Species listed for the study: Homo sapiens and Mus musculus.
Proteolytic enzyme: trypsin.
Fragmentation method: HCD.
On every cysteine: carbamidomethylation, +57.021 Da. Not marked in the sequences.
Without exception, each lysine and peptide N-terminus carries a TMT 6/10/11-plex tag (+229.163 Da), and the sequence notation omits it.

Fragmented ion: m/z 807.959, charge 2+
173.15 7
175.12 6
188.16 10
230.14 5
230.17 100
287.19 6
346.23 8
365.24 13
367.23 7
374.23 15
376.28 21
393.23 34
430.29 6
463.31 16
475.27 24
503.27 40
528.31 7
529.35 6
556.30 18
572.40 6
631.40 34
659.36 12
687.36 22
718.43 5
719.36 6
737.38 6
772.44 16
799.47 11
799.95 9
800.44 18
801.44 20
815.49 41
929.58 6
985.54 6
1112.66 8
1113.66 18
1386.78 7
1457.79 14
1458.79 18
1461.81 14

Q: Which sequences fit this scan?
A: GSEPSLPSPASK - 0.99

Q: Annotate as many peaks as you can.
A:
* 376.28 = y1
* 463.31 = y2
* 631.40 = y4
* 718.43 = y5
* 815.49 = y6
* 1112.66 = y9
* 287.19 = b1
* 374.23 = b2
* 503.27 = b3
* 687.36 = b5
* 800.44 = b6
* 346.23 = a2
* 475.27 = a3
* 659.36 = a5
* 772.44 = a6
* 230.17 = intact tag

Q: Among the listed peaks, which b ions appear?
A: b1, b2, b3, b5 and b6.

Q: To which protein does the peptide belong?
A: [F-actin]-monooxygenase MICAL3 (Mical3, Q8CJ19, Mus musculus), residues 1346 to 1357.